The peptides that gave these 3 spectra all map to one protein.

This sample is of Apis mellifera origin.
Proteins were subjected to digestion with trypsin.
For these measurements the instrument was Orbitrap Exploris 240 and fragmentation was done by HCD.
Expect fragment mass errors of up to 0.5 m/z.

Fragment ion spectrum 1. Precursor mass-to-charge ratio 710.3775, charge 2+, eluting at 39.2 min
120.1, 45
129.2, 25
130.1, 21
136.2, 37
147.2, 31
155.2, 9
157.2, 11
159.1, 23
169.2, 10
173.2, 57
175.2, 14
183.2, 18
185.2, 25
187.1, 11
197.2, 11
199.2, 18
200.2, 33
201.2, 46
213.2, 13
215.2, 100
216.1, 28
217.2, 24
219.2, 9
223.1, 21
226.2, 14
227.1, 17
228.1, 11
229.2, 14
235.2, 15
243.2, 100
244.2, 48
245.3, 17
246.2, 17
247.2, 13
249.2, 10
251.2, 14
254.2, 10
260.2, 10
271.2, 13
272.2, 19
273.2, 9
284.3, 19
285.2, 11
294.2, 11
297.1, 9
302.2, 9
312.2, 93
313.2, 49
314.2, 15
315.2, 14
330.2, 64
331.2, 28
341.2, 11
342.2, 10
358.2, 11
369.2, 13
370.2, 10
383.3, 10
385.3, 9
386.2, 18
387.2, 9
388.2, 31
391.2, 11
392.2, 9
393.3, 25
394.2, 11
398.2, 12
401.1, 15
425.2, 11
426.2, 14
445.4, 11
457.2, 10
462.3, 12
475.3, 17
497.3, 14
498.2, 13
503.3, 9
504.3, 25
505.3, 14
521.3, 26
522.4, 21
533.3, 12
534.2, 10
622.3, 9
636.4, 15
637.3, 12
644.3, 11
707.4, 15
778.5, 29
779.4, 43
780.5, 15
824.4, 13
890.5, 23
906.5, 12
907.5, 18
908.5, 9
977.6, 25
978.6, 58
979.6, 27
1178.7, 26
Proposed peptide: IESIAQAADQFVK
Reliability: confident
Assignments: 243.2 -> b2, 215.2 -> a2, 312.2 -> b3-H2O, 330.2 -> b3, 120.1 -> F immonium, 147.2 -> y1, 778.5 -> y7, 521.3 -> y4, 393.3 -> y3, 129.2 -> y1-H2O, 504.3 -> y4-NH3, 977.6 -> y9, 246.2 -> y2, 707.4 -> y6, 636.4 -> y5, 229.2 -> y2-NH3, 906.5 -> y8, 425.2 -> b4-H2O, 503.3 -> y4-H2O, 302.2 -> a3

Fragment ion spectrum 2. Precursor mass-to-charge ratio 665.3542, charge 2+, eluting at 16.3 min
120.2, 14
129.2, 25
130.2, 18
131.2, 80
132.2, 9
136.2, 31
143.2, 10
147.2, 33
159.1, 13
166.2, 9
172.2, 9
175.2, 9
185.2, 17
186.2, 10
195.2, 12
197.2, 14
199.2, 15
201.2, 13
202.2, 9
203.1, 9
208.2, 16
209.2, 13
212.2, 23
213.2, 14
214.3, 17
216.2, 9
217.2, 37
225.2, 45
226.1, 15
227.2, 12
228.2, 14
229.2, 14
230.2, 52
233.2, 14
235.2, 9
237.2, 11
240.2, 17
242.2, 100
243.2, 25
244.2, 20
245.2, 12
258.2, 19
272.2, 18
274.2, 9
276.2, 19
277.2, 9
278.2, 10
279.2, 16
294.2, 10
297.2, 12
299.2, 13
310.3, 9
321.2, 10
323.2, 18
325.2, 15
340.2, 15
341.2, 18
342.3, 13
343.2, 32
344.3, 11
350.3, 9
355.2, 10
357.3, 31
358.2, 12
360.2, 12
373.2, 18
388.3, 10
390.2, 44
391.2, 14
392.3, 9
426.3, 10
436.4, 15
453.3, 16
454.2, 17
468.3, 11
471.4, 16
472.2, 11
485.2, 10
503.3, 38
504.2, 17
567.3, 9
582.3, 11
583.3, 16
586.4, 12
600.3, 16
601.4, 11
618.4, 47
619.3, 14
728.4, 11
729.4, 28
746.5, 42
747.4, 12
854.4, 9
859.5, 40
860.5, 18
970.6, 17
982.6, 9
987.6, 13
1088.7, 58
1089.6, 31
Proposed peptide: IQTQIQDLNEK
Reliability: confident
Assignments: 242.2 -> b2, 1088.7 -> y9, 618.4 -> y5, 225.2 -> b2-NH3, 390.2 -> y3, 746.5 -> y6, 859.5 -> y7, 503.3 -> y4, 147.2 -> y1, 343.2 -> b3, 1089.6 -> y9 iso1, 729.4 -> y6-NH3, 129.2 -> y1-H2O, 276.2 -> y2, 860.5 -> y7 iso1, 373.2 -> y3-NH3, 214.3 -> a2, 454.2 -> b4-NH3, 970.6 -> y8-NH3, 504.2 -> y4 iso1, 471.4 -> b4, 453.3 -> b4-H2O, 325.2 -> b3-H2O, 619.3 -> y5 iso1, 391.2 -> y3 iso1, 987.6 -> y8, 747.4 -> y6 iso1, 728.4 -> y6-H2O

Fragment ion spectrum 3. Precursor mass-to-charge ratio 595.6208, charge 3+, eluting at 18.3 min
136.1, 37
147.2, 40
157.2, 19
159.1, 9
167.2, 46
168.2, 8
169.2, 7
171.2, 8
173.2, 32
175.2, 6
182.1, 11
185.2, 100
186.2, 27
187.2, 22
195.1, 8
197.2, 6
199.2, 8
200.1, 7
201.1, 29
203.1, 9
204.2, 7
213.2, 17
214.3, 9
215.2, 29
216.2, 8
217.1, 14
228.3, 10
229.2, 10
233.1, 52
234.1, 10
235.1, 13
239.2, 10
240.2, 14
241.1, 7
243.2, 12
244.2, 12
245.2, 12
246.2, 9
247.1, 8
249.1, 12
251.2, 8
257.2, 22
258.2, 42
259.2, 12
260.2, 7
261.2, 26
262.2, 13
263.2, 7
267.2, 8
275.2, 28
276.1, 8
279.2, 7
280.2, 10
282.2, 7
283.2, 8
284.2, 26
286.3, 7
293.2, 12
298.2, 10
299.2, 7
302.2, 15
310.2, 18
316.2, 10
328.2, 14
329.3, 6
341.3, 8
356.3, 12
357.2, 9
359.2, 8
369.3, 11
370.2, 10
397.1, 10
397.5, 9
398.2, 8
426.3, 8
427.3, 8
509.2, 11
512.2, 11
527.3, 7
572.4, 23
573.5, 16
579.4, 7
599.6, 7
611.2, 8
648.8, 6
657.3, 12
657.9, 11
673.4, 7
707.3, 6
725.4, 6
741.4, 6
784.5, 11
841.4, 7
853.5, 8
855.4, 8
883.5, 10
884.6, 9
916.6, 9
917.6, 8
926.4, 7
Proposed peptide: EMLVDSGHDQTPSIQK
Reliability: confident
Assignments: 233.1 -> a2, 258.2 -> y2-NH3, 147.2 -> y1, 275.2 -> y2, 261.2 -> b2, 572.4 -> y5, 257.2 -> y2-H2O, 243.2 -> b2-H2O, 356.3 -> b3-H2O, 784.5 -> y7-NH3, 916.6 -> y8, 599.6 -> y11²⁺, 527.3 -> y9²⁺, 673.4 -> y6

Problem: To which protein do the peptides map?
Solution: Spectrin alpha chain isoform X1 (551291, A0A7M7IGA1).